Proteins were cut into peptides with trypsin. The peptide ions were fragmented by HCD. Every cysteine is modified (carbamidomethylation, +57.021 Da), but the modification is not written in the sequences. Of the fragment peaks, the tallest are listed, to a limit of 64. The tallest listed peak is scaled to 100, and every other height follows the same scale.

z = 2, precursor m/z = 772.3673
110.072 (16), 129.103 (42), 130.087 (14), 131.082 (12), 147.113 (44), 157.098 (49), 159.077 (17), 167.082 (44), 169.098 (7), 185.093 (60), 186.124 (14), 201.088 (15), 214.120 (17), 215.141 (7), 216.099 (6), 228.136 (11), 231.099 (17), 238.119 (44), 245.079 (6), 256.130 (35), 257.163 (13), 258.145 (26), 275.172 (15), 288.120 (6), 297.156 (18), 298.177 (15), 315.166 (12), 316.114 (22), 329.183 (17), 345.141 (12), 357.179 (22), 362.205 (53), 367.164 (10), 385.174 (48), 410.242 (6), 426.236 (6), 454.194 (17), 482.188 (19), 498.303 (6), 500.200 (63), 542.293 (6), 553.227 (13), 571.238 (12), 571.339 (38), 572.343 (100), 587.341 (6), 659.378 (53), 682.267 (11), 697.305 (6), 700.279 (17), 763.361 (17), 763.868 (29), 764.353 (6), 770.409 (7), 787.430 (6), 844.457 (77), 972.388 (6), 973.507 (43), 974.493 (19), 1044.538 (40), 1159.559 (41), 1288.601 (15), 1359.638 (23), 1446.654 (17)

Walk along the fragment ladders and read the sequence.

Neutral mass 1542.720 Da (precursor m/z 772.3673, 2+).

The y series is read from the C-terminus and starts from water plus a proton (19.018):
y1 147.113: +128.095 = K
y2 275.172: +128.059 = Q
y3 362.205: +87.033 = S
y5 572.343: +210.138 = a gap consistent with L/I + P
y6 659.378: +87.035 = S
y7 787.430: +128.052 = Q
y8 844.457: +57.027 = G
y9 973.507: +129.050 = E
y10 1044.538: +71.031 = A
y11 1159.559: +115.021 = D
y12 1288.601: +129.042 = E
y13 1359.638: +71.037 = A
From the final y ion to the full peptide (MH+): 184.09 = a gap consistent with P + S

We read the b series from the N-terminus, starting from a proton (1.007):
b2 185.093: +184.086 = a gap consistent with P + S
b3 256.130: +71.037 = A
b4 385.174: +129.044 = E
b5 500.200: +115.026 = D
b6 571.238: +71.038 = A
b7 700.279: +129.041 = E
b(n) 972.388: +272.109 = an open gap

Putting the steps together: [184.086]AEDAEGQS[210.138]SQK. This is not a full sequence.

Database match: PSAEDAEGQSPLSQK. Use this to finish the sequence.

184.086 = PS (calculated 184.085)
210.138 = PL (calculated 210.137)
Whole peptide: calculated 1542.716 Da, measured 1542.720.

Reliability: 99%
Ions assigned:
y1	147.113
y2	275.172
y3	362.205
y5	572.343
y6	659.378
y7	787.430
y8	844.457
y9	973.507
y10	1044.538
y11	1159.559
y12	1288.601
y13	1359.638
b2	185.093
b3	256.130
b4	385.174
b5	500.200
b6	571.238
b7	700.279
b10	972.388
y1-H2O	129.103
y1-NH3	130.087
y2-H2O	257.163
y2-NH3	258.145
y7-NH3	770.409
b2-H2O	167.082
b3-H2O	238.119
b4-H2O	367.164
b5-H2O	482.188
b6-H2O	553.227
b7-H2O	682.267
a2	157.098
a3	228.136
a4	357.179
parent-H2O++	763.361
int SA-CO	131.082
int SA	159.077
int AE	201.088
int QS	216.099
int ED	245.079
int SAE	288.120
int SPL	298.177
int AED	316.114
int LSQ	329.183
int QSPL	426.236
parent-H2O++ isotope	763.868